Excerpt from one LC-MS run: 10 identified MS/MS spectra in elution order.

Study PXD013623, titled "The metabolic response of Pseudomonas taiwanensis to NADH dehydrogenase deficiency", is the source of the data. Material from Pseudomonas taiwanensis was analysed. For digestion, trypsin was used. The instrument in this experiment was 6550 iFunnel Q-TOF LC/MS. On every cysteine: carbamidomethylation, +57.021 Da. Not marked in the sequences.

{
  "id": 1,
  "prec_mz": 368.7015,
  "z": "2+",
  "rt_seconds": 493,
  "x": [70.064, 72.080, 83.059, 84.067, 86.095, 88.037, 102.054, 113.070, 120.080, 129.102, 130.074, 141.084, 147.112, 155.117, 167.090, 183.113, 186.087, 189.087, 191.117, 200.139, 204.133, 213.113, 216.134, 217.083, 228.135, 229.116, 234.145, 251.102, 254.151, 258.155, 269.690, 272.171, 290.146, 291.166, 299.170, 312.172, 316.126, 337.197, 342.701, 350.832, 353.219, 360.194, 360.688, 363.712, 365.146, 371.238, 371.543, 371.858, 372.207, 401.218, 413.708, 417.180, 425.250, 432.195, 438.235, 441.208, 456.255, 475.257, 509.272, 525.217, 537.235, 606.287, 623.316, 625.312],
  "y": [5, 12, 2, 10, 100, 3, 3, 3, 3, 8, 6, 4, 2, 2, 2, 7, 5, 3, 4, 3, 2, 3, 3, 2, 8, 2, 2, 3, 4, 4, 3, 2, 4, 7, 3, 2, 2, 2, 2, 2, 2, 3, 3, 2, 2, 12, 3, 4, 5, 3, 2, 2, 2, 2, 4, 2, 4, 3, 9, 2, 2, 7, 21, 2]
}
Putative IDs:
1) INAFGSK, probability 99%
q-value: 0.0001 | Species: Pseudomonas taiwanensis
What each peak is:
- immonium L/I, 86.095
- y6, 623.316
- y5, 509.272
- y1-18, 129.102
- b2, 228.135
- y6-17, 606.287
- y3, 291.166
- internal NA, 186.087
- y4, 438.235
- prec-17^2, 360.194
- immonium F, 120.080
- a2, 200.139
- b3, 299.170
- y2-18, 216.134
- y1, 147.112
- y2, 234.145

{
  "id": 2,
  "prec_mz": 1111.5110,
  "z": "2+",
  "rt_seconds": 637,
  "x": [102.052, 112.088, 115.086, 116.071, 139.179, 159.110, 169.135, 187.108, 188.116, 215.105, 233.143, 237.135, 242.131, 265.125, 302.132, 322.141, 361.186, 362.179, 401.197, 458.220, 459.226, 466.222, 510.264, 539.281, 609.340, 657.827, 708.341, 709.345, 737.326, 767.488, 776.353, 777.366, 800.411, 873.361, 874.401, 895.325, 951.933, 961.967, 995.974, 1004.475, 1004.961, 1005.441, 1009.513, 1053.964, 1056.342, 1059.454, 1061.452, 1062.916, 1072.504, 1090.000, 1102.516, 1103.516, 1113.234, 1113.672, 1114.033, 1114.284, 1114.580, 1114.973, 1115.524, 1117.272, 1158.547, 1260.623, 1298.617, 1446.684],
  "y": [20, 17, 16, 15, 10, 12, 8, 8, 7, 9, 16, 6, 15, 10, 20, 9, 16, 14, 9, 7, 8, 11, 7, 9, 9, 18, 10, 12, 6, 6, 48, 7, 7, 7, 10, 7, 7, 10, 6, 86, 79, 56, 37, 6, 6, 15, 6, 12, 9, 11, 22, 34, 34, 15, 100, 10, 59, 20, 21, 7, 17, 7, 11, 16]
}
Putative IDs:
1) VDSVGYGETRPVADNATEEGR, probability 99%
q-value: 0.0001
What each peak is:
- y19^2, 1004.475
- y7, 776.353
- prec-18^2, 1102.516
- b3, 302.132
- y12^2, 657.827
- immonium R-17, 112.088
- y11, 1158.547
- y3, 361.186
- b14, 1446.684
- y13^2, 708.341
- y16-17^2, 874.401
- b4, 401.197
- b2, 215.105
- a2, 187.108
- b12, 1260.623
- y18-18^2, 951.933
- y8-18, 873.361
- b5, 458.220
- y19-17^2, 995.974

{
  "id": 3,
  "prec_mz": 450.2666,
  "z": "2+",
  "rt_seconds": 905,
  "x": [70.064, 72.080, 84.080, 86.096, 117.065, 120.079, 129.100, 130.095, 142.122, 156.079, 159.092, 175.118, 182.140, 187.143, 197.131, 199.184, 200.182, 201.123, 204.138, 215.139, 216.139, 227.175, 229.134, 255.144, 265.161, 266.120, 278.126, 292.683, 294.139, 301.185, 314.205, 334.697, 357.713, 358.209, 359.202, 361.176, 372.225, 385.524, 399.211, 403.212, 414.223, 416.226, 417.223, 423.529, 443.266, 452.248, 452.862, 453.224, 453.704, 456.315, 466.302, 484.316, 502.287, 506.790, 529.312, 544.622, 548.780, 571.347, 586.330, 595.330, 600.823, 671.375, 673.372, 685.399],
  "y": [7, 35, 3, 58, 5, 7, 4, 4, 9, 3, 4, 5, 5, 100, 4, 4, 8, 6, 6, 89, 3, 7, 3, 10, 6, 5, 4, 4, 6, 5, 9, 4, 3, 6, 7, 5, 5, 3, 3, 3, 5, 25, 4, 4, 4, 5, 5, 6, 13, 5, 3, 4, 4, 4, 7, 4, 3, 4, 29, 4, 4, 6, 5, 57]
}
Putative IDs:
1) TIVGIGSPR, probability 99%
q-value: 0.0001 | Species: Pseudomonas taiwanensis
What each peak is:
- a2, 187.143
- b2, 215.139
- immonium L/I, 86.096
- y7, 685.399
- immonium V, 72.080
- y6, 586.330
- y4, 416.226
- y2-17, 255.144
- b3, 314.205
- immonium P, 70.064
- y3, 359.202
- y5, 529.312
- y5^2, 265.161
- a5, 456.315
- y1, 175.118
- b5, 484.316
- b2-18, 197.131
- b5-18, 466.302

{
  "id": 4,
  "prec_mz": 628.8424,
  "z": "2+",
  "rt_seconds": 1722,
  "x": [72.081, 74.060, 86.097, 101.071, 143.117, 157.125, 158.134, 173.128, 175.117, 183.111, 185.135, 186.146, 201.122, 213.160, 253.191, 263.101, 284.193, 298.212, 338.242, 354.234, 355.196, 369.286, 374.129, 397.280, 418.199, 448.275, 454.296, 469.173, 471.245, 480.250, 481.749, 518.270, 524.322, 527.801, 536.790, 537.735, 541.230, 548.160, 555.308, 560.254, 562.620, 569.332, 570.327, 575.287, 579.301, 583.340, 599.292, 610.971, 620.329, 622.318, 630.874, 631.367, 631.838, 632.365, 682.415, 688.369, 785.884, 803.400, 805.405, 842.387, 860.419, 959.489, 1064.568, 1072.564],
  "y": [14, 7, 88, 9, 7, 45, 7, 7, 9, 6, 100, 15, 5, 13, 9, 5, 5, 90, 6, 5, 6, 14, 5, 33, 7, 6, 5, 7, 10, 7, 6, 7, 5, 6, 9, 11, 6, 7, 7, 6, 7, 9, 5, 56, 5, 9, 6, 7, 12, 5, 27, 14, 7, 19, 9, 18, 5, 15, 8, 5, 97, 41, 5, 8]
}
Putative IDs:
1) ALLVGDIGGTNAR, probability 90%
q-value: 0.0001 | Species: Pseudomonas taiwanensis
What each peak is:
- y9, 860.419
- b3, 298.212
- immonium L/I, 86.097
- y6, 575.287
- y10, 959.489
- b4, 397.280
- y7, 688.369
- y8, 803.400
- immonium V, 72.081
- a4, 369.286
- internal LV, 213.160
- prec-17^2, 620.329
- y10-18^2, 471.245
- y11^2, 536.790
- y1, 175.117
- b6, 569.332
- b7, 682.415
- y11, 1072.564
- y5, 518.270
- immonium T, 74.060
- y10^2, 480.250
- b5, 454.296
- b12-18, 1064.568

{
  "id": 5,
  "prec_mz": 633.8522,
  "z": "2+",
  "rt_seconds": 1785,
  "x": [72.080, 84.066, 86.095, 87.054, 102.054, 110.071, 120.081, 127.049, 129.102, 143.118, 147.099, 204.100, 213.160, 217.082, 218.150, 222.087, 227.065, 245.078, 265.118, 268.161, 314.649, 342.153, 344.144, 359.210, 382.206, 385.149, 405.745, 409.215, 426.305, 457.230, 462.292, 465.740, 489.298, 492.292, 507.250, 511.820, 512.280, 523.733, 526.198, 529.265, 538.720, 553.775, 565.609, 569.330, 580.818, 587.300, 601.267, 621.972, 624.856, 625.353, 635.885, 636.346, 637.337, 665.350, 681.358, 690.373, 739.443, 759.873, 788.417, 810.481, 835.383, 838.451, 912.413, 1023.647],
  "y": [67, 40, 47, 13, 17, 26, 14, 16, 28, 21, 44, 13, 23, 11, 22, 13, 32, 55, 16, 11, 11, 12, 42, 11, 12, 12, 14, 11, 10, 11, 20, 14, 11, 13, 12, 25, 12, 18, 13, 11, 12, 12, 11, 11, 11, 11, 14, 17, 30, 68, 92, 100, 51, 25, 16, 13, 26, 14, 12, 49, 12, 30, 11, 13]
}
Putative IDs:
1) EDVIAHLGTIAK, probability 99%
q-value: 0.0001 | Species: Pseudomonas taiwanensis
What each peak is:
- prec-17^2, 625.353
- immonium V, 72.080
- b2, 245.078
- y8, 810.481
- immonium L/I, 86.095
- b3, 344.144
- b2-18, 227.065
- prec-18^2, 624.856
- y1-18, 129.102
- y7, 739.443
- immonium H, 110.071
- y10^2, 511.820
- internal VI, 213.160
- y2, 218.150
- y9^2, 462.292
- a1, 102.054
- y8^2, 405.745
- a2, 217.082
- y5, 489.298
- b8-18^2, 409.215
- b4, 457.230
- y11^2, 569.330

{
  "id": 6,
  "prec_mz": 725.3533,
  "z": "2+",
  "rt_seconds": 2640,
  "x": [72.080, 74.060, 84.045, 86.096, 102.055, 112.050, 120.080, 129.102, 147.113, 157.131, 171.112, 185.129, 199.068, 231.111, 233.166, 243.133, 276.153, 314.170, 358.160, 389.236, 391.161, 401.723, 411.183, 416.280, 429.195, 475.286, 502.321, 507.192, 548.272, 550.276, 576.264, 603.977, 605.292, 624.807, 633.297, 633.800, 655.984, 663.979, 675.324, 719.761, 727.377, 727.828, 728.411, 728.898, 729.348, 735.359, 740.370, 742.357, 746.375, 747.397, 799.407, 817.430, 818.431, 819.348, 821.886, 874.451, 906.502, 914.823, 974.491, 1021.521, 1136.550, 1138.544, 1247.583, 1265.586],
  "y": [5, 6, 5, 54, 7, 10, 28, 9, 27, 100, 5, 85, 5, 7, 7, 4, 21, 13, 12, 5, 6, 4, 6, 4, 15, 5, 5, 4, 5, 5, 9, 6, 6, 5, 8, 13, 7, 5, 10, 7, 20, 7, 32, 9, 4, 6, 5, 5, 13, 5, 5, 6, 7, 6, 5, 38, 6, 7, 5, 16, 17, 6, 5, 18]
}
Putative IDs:
1) ALEDFGADELLEK, probability 99%
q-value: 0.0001 | Species: Pseudomonas taiwanensis
What each peak is:
- a2, 157.131
- b2, 185.129
- immonium L/I, 86.096
- y8, 874.451
- immonium F, 120.080
- y1, 147.113
- y2, 276.153
- y11, 1265.586
- y10, 1136.550
- y9, 1021.521
- b4, 429.195
- b3, 314.170
- internal LED, 358.160
- y1-18, 129.102
- b5, 576.264
- immonium E, 102.055
- y7, 817.430
- b8, 819.348
- b4-18, 411.183
- internal DFGA, 391.161
- y4, 502.321
- immonium E-18, 84.045
- y11-18, 1247.583
- a5, 548.272
- y3, 389.236
- y7-18, 799.407
- internal LE, 243.133

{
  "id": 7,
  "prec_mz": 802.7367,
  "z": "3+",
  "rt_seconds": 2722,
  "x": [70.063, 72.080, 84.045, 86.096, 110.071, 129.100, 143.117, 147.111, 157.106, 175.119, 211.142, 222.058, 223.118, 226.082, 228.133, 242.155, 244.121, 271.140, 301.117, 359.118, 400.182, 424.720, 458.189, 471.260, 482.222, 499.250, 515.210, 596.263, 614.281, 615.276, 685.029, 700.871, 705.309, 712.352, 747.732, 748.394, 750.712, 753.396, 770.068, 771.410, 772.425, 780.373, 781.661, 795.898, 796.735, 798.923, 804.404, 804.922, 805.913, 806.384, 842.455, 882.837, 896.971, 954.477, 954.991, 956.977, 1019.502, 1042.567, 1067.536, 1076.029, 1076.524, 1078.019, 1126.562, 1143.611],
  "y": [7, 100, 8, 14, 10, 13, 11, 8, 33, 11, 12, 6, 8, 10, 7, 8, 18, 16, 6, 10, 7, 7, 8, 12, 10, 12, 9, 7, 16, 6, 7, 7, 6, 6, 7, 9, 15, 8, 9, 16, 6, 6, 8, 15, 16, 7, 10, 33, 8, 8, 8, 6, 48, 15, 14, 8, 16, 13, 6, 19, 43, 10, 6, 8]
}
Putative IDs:
1) VGVNEDPVTGSAHTSLAPLWAER, probability 90%
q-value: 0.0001 | Species: Pseudomonas taiwanensis
What each peak is:
- immonium V, 72.080
- y17^2, 896.971
- y20^2 M+1, 1076.524
- y20^2, 1076.029
- y6, 771.410
- b6, 614.281
- internal GVN, 271.140
- prec-18^3, 796.735
- y21^3, 750.712
- y18^2, 954.477
- immonium L/I, 86.096
- a2, 129.100
- y9, 1042.567
- b5, 499.250
- a5, 471.260
- y1, 175.119
- internal NED, 359.118
- immonium H, 110.071
- b5-17, 482.222
- y14^2, 748.394
- internal VNED, 458.189
- y7, 842.455
- y6-18, 753.396
- y10, 1143.611
- immonium E-18, 84.045
- y15^2, 798.923
- internal GVNE, 400.182
- b6-18, 596.263
- immonium P, 70.063

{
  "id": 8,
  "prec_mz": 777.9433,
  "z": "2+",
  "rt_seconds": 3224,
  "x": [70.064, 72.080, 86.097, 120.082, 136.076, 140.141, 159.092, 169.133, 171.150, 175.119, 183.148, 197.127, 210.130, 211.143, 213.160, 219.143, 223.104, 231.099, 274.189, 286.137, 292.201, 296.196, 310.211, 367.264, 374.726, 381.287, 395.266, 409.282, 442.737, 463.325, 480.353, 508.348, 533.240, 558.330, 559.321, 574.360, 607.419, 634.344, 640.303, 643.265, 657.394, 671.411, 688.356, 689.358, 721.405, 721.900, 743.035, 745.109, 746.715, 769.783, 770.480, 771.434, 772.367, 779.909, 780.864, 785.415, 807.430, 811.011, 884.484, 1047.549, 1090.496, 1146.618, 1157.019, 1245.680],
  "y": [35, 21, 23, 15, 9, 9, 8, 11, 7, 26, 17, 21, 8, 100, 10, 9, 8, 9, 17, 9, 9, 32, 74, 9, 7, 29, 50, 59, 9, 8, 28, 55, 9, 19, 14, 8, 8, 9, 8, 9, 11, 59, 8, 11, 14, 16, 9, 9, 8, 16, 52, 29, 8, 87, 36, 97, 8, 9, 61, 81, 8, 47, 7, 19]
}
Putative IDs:
1) LPVVVYVPEGVEVR, probability 99%
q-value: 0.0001 | Species: Pseudomonas taiwanensis
What each peak is:
- b2, 211.143
- y7, 785.415
- y9, 1047.549
- b3, 310.211
- y8, 884.484
- b6, 671.411
- b4, 409.282
- b5, 508.348
- b7, 770.480
- internal PVVV, 395.266
- y10, 1146.618
- immonium P, 70.064
- internal PVV, 296.196
- a4, 381.287
- a5, 480.353
- y1, 175.119
- immonium L/I, 86.097
- immonium V, 72.080
- internal PV, 197.127
- y11, 1245.680
- internal PVVVY, 558.330
- a2, 183.148
- y2, 274.189
- y13^2 M+1, 721.900
- y13^2, 721.405
- y5, 559.321
- internal PVVVYV, 657.394
- internal PV-28, 169.133
- immonium Y, 136.076
- b3-18, 292.201
- internal EGV, 286.137
- y6, 688.356

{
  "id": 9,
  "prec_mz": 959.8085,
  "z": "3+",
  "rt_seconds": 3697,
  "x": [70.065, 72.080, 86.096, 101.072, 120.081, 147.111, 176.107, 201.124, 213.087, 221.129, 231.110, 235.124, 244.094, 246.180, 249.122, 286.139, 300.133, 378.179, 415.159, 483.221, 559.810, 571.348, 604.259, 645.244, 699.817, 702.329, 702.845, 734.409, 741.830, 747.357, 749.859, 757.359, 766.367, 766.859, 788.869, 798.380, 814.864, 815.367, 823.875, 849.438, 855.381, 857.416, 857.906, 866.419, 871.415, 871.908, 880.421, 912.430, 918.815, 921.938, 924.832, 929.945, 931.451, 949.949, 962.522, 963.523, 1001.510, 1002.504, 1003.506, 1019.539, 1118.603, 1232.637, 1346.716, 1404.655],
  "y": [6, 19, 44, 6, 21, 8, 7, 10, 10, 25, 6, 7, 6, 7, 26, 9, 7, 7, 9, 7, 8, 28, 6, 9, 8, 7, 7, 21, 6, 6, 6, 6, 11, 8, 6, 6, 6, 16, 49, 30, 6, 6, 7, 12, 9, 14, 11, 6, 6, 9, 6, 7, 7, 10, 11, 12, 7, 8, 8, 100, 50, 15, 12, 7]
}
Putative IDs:
1) FTFSTAHPLTEGNQDIVGIDYPDLVK, probability 99%
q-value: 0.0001 | Species: Pseudomonas taiwanensis
What each peak is:
- y9, 1019.539
- y10, 1118.603
- b15^2, 823.875
- immonium L/I, 86.096
- y7, 849.438
- y5, 571.348
- b2, 249.122
- a2, 221.129
- y6, 734.409
- immonium F, 120.081
- immonium V, 72.080
- b15-17^2, 815.367
- y23-18^2, 1232.637
- b16-17^2, 871.908
- y8 M+1, 963.523
- y12, 1346.716
- y8, 962.522
- b16^2, 880.421
- b14^2, 766.367
- internal PD, 213.087
- b18-17^2, 949.949
- b8-18, 871.415
- internal GNQD, 415.159
- internal GID, 286.139
- y10^2, 559.810
- y1, 147.111
- b9 M+1, 1003.506
- b9, 1002.504
- b4, 483.221
- b3-18, 378.179
- b17^2, 929.945
- b13^2, 702.329
- y2, 246.180
- internal QD, 244.094
- immonium P, 70.065
- b2-18, 231.110
- b14-18^2, 757.359
- immonium Q, 101.072
- b15-18^2, 814.864

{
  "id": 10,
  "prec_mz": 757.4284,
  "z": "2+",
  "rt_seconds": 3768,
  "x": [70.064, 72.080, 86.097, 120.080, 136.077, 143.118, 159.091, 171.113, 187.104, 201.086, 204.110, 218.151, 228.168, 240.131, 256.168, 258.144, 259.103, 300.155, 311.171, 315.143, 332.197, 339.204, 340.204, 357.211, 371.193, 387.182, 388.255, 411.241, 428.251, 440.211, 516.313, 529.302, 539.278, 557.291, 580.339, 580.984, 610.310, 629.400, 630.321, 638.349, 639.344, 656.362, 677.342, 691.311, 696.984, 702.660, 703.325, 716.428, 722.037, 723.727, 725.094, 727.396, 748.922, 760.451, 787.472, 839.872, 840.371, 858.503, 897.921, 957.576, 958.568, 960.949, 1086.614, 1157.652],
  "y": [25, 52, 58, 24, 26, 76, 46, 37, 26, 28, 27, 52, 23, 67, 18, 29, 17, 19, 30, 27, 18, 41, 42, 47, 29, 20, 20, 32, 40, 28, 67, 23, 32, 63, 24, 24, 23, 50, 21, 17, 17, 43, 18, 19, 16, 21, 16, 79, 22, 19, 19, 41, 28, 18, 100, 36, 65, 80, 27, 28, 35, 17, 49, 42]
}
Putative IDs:
1) AVSVAEVAASIGAGLAK, probability 99%
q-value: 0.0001 | Species: Pseudomonas taiwanensis
What each peak is:
- y9, 787.472
- y10, 858.503
- y8, 716.428
- a2, 143.118
- b3-18, 240.131
- y6, 516.313
- b6, 557.291
- immonium L/I, 86.097
- immonium V, 72.080
- y2, 218.151
- y7, 629.400
- y12, 1086.614
- b4, 357.211
- b7, 656.362
- y13, 1157.652
- b4-18, 339.204
- b8, 727.396
- b5, 428.251
- b2, 171.113
- b6-18, 539.278
- b3, 258.144
- internal AEVA, 371.193
- y11, 957.576
- prec-17^2, 748.922
- internal AE, 201.086
- y4, 388.255
- internal VAE, 300.155
- b7-18, 638.349